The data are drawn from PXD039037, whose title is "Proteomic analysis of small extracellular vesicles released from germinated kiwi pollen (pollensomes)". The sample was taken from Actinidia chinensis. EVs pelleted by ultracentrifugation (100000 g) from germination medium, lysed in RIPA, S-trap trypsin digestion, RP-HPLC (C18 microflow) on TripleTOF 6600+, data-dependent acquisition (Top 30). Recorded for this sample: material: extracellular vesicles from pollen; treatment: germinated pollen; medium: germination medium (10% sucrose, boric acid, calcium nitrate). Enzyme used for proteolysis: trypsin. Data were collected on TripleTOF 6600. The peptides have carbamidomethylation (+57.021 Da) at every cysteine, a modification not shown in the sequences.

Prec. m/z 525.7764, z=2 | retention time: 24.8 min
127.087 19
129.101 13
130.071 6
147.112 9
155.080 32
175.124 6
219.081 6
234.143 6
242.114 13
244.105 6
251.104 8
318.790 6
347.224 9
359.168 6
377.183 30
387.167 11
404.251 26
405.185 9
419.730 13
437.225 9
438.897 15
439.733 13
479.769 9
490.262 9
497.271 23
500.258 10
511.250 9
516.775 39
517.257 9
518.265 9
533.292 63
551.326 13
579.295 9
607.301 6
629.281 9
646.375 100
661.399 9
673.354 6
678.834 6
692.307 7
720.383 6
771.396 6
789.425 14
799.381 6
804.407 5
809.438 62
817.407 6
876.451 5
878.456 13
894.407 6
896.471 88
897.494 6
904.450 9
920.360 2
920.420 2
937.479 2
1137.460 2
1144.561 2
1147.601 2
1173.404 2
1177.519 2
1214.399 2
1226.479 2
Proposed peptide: GPSYIEGISK
Chance of being right: 0.99
PTMs: none
Theoretical neutral mass: 1049.5393 Da
Precursor error: -1.0 ppm
Explained intensity: 74%
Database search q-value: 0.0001
Interpreted peaks: 646.375 y6, 896.471 y8, 533.292 y5, 809.438 y7, 516.775 prec-H2O++, 155.080 b2, 377.183 a4, 404.251 y4, 497.271 y9++, 127.087 a2, 129.101 y1-H2O, 242.114 b3, 439.733 y8-H2O++, 878.456 y8-H2O, 387.167 b4-H2O, 500.258 b5-H2O, 147.112 y1, 347.224 y3, 405.185 b4, 490.262 a5, 517.257 prec-NH3++, 518.265 b5, 629.281 b6-H2O, 904.450 b9, 251.104 int. SY, 234.143 y2, 817.407 b8